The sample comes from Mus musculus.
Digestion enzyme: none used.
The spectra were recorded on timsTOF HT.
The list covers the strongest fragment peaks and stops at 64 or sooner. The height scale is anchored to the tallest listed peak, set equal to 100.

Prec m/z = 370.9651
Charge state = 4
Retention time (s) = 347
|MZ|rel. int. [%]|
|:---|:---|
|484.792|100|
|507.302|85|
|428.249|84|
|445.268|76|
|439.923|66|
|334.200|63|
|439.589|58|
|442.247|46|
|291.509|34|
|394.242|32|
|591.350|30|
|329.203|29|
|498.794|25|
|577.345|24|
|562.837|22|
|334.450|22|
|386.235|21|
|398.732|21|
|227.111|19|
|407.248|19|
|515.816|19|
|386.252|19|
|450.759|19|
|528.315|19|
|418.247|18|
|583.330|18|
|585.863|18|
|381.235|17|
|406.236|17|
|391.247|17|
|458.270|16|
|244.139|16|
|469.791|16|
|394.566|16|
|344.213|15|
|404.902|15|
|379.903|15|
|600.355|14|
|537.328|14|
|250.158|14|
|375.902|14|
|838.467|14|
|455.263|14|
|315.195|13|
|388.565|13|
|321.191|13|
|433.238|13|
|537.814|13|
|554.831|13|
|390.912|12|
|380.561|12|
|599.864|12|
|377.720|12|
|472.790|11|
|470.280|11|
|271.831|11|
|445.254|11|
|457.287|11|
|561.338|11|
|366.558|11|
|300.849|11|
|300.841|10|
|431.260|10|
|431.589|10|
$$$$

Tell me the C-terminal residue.
Threonine [T].

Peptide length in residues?
Its length is 13 residues.

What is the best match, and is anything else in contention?
SRVRTGRSIKGYT
Confidence: high

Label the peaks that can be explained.
ion	m/z
b2-NH3	227.11
b2	244.14
b4^2+	250.16
b7^3+	271.83
b8^3+	300.84
b10^3+	381.24
b7-NH3^2+	398.73
b7^2+	407.25
b8-NH3^2+	442.25
b8^2+	450.76
b9^2+	507.30
b10-NH3^2+	562.84
b5-NH3	583.33
b11-NH3^2+	591.35
b11^2+	599.86
b5	600.36

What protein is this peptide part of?
Creatine kinase M-type (Ckm, P07310), residues 129 to 141.

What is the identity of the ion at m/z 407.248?
The peak at m/z 407.248 is assigned to b7^2+, which represents the first 7 residues (SRVRTGR), charge 2+.

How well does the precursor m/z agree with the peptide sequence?
The m/z should be 370.9640 in theory, so the error is +2.9 ppm.